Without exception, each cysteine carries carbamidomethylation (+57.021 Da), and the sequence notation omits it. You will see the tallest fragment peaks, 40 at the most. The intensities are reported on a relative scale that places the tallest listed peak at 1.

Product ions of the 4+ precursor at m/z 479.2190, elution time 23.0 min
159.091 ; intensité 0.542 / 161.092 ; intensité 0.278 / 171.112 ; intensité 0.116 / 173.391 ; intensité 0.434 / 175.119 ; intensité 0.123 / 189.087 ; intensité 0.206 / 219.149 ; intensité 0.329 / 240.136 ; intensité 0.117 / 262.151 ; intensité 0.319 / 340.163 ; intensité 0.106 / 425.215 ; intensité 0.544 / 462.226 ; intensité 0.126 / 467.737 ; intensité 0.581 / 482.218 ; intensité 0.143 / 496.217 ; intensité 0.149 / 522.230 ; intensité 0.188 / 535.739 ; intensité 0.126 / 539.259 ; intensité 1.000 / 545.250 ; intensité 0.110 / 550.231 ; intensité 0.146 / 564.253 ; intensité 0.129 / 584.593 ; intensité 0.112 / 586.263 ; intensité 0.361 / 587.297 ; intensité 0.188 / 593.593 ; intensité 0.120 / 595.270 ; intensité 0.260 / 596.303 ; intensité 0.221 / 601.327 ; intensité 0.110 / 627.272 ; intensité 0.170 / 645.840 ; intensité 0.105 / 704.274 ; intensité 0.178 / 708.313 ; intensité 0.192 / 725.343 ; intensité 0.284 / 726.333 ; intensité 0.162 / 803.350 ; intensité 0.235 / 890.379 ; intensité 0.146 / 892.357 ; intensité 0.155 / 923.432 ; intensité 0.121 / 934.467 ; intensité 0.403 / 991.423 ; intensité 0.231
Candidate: TSADNQ(deam)HHVPTWNYSR
Certainty: 50%
Other candidates: TSADN(deam)QHHVPTWNYSR (45%)
Too few site-determining ions to place the modification firmly.
Measured neutral mass: 1912.847 Da
Assignments for the first candidate:
- immonium W, 159.09
- a2, 161.09
- y1, 175.12
- b2, 189.09
- y2, 262.15
- y3, 425.22
- y7^2+, 462.23
- b9^2+, 496.22
- y4-NH3, 522.23
- b10-H2O^2+, 535.74
- y4, 539.26
- b11-H2O^2+, 586.26
- b11^2+, 595.27
- y5-NH3, 708.31
- y5, 725.34
- b8, 892.36
- y7, 923.43
- b9, 991.42

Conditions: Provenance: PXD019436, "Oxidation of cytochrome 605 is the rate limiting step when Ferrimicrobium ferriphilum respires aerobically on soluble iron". Organism: Ferrimicrobium acidiphilum DSM 19497. Recorded for this sample: run type: fraction series; strain: DSM 19497; material: cells; fraction: basic reverse phase fraction 07. Digested with trypsin. The measurements used Orbitrap Fusion as the mass spectrometer and HCD for fragmentation.